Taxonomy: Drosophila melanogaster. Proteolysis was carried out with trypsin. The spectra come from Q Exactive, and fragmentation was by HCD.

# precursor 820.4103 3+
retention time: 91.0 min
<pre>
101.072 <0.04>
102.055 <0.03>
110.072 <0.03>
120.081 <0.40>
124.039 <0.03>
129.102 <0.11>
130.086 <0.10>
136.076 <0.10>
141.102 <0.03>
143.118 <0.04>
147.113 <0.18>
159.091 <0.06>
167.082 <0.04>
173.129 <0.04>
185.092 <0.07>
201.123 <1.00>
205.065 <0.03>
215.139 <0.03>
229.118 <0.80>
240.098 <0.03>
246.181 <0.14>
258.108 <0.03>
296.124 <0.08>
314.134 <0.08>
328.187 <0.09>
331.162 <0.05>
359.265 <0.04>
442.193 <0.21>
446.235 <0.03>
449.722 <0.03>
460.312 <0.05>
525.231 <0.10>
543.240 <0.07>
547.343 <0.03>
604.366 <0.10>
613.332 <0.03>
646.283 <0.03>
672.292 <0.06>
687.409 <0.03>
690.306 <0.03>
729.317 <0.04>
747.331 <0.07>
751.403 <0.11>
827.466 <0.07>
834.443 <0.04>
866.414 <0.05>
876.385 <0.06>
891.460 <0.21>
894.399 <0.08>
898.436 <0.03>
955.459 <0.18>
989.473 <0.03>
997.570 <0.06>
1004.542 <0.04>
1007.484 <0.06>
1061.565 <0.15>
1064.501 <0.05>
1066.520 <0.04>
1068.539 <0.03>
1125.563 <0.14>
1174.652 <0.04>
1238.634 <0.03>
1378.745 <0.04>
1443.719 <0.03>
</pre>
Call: DIVPSEQTFGFLGLGM[Oxidation]M[Oxidation]GSTIVK
Match confidence: 0.99
Modified residues: oxidation on M16 and oxidation on M17 | Formula: C109H175N25O35S2 | Calculated mass: 2458.2124 Da | Backbone bonds with an ion: 13 of 22 | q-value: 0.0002 | Protein: Cytokine-like nuclear factor N-PAC (Ndf, Q8T079) | Neutral mass: 2458.209 Da
Peak labels:
ion	m/z
a2	201.123
b2	229.118
Imm-F	120.081
internal-PSEQ	442.193
y9-CH4SO	891.460
y9	955.459
y1	147.113
y11-CH4SO	1061.565
y11	1125.563
y2	246.181
y7	751.403
y1-H2O	129.102
y1-NH3	130.086
y6	604.366
b3	328.187
internal-PSE	314.134
internal-PSE-H2O	296.124
internal-PSEQT	543.240
internal-PS	185.092
y4	460.312
y14-CH4SO	1378.745
y20 2+	1066.520
y12-CH4SO	1174.652
internal-PS-H2O	167.082
y8-CH4SO	834.443
Imm-Q	101.072
y10-CH4SO	1004.542
y3	359.265
internal-PSEQTF	690.306
internal-TI	215.139
internal-GM[Oxidation]	205.065
y5	547.343
y8	898.436
y10	1068.539
internal-EQ	258.108
internal-EQ-H2O	240.098
y8 2+	449.722
Imm-E	102.055